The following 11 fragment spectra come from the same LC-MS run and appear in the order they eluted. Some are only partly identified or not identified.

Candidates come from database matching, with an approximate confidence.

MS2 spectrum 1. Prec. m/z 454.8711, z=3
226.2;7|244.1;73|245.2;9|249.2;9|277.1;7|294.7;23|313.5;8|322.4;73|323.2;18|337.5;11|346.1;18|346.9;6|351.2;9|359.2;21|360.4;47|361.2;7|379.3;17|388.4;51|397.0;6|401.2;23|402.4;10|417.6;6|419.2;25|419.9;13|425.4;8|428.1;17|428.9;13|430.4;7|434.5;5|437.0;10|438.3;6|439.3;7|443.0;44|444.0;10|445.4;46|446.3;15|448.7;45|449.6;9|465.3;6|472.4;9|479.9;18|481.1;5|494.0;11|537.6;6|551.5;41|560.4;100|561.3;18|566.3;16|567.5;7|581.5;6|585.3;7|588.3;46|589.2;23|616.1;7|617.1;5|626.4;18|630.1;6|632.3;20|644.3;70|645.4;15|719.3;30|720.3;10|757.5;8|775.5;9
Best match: no reliable match
Observed mass: 1361.591 Da

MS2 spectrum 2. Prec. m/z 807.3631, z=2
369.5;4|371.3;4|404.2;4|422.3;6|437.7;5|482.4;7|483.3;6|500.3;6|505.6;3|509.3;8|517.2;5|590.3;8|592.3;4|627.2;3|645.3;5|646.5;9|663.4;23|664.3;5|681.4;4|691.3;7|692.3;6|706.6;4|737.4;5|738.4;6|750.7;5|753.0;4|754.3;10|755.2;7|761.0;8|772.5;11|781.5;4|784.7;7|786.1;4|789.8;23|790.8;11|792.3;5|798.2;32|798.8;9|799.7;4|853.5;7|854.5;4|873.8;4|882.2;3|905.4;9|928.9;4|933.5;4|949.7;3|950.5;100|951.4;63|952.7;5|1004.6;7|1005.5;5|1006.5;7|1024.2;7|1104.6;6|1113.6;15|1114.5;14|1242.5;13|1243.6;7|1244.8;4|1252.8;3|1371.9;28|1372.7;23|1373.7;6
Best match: not identified
Observed mass: 1612.712 Da

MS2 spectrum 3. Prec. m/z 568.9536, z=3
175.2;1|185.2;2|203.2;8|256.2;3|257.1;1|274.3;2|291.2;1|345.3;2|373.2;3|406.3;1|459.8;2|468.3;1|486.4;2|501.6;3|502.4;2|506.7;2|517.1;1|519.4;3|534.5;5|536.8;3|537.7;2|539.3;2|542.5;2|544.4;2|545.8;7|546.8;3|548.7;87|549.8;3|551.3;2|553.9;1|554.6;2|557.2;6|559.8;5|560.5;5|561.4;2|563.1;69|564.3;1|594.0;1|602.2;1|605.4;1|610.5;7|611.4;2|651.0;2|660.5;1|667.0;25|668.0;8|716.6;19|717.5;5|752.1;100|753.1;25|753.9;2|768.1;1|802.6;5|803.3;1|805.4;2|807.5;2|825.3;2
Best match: no peptide assigned
Observed mass: 1703.839 Da

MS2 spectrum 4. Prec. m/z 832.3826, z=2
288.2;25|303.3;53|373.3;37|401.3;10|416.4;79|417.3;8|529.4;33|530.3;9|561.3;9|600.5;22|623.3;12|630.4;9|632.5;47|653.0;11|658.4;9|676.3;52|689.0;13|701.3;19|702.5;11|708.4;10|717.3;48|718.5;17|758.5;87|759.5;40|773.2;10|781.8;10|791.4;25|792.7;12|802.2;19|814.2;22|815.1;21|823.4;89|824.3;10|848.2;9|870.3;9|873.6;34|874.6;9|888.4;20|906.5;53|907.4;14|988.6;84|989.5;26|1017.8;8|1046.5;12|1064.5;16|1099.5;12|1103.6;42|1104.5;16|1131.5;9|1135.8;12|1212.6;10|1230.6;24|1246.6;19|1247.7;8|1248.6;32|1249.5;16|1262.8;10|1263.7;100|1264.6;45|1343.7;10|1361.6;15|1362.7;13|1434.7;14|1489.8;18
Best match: unidentified
Observed mass: 1662.751 Da

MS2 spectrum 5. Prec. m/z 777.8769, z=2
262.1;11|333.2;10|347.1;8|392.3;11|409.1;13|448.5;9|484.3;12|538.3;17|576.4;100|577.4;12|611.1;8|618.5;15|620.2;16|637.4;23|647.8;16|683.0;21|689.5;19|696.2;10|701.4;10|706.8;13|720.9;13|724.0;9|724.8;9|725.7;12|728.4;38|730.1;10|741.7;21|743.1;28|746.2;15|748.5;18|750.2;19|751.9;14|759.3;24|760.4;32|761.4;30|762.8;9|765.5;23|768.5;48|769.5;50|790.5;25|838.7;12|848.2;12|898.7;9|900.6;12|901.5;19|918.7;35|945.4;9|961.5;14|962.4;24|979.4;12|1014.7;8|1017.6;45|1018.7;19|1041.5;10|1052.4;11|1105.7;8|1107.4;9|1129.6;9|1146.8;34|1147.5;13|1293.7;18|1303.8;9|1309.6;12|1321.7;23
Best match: unknown
Observed mass: 1553.739 Da

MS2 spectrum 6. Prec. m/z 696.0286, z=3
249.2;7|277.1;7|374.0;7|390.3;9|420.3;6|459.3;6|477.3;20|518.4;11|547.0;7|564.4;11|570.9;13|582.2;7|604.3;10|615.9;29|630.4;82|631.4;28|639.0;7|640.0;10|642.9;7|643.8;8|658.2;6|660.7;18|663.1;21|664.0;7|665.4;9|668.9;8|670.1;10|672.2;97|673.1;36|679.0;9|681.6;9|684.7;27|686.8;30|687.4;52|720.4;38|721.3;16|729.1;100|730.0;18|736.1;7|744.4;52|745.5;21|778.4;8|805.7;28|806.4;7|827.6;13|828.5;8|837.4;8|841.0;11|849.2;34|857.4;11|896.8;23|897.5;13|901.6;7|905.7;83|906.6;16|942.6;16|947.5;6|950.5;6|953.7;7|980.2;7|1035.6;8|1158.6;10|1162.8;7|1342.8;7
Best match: EVEEVAGLNGLMDVEQIIK - less likely
Observed mass: 2085.064 Da
Annotation:
a4	459.3
y10-H2O^2+	564.4
y5	630.4
y5 iso1	631.4
y12^2+	686.8
b14^2+	729.1
b8 or y7-NH3	827.6
b16^2+	857.4

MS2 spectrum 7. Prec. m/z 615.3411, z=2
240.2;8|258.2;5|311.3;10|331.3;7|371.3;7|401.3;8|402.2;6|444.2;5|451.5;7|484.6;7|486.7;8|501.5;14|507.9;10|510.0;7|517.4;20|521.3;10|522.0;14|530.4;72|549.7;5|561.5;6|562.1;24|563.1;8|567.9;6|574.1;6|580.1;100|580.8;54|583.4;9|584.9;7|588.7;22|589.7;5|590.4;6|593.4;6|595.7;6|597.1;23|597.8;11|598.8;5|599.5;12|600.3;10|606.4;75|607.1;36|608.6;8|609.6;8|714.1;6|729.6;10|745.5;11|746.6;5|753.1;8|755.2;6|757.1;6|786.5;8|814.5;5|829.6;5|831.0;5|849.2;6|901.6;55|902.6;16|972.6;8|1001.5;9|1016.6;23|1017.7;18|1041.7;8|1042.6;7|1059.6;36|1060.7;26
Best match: unidentified
Observed mass: 1228.668 Da

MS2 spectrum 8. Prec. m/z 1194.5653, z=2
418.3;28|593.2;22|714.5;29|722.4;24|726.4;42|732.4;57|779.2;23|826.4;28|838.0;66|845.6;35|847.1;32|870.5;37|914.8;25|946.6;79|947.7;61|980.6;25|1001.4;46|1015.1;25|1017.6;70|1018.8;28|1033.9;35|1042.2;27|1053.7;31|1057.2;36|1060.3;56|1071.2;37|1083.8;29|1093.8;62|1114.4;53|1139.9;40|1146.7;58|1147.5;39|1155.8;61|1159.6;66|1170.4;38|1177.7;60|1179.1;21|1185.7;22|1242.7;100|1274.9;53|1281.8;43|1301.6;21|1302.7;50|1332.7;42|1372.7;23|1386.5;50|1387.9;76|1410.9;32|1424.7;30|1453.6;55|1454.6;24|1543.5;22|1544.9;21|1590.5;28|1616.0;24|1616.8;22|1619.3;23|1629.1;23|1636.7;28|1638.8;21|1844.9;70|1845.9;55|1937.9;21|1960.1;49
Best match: unknown
Observed mass: 2387.116 Da

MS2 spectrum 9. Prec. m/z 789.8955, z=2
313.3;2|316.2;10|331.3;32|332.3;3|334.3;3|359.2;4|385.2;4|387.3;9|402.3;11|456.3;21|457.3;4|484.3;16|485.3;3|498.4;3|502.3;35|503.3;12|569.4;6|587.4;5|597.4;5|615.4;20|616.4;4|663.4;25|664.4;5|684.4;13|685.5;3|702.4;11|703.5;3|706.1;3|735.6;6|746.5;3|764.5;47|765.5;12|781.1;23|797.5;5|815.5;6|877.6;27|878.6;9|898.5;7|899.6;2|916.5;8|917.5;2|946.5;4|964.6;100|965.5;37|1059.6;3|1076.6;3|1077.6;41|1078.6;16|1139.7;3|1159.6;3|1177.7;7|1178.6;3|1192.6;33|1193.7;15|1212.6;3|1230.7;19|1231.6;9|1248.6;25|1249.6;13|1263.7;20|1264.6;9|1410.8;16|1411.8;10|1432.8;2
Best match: unassigned
Observed mass: 1577.776 Da

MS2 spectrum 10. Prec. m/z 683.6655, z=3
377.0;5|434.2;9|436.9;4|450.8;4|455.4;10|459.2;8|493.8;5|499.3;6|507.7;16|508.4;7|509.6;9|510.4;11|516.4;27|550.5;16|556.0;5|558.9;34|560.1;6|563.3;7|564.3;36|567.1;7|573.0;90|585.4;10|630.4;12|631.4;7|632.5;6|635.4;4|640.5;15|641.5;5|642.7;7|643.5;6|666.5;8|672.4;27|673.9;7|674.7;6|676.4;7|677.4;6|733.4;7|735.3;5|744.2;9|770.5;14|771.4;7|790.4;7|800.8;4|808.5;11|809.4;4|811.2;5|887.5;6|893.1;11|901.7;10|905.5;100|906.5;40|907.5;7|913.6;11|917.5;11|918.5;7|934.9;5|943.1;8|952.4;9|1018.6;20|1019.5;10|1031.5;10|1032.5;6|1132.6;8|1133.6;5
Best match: unidentified
Observed mass: 2047.975 Da

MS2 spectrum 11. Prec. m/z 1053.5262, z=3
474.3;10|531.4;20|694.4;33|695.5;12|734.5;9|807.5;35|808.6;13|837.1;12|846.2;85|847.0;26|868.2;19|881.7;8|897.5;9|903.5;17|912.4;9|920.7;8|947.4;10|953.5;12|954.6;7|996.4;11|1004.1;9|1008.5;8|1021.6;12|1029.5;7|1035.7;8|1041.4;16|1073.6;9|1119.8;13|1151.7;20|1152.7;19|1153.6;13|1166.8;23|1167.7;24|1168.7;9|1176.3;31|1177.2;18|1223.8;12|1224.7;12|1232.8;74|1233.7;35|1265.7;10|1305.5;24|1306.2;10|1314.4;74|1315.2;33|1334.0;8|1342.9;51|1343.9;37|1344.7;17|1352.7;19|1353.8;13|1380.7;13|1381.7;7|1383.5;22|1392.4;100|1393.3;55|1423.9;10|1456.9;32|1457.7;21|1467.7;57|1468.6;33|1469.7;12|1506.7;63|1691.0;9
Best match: no peptide assigned
Observed mass: 3157.557 Da

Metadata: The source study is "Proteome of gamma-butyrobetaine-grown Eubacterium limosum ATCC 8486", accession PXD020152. The sample derives from Eubacterium limosum. The sample: strain: ATCC 8486; genome: CP019962.1; material: cells; treatment: gamma-butyrobetaine as growth substrate; dose: 50 mM; medium: defined anaerobic low salt medium. Digestion: trypsin. Source instrument: Orbitrap Fusion. Low-resolution MS/MS; allow 0.5 m/z on fragment masses.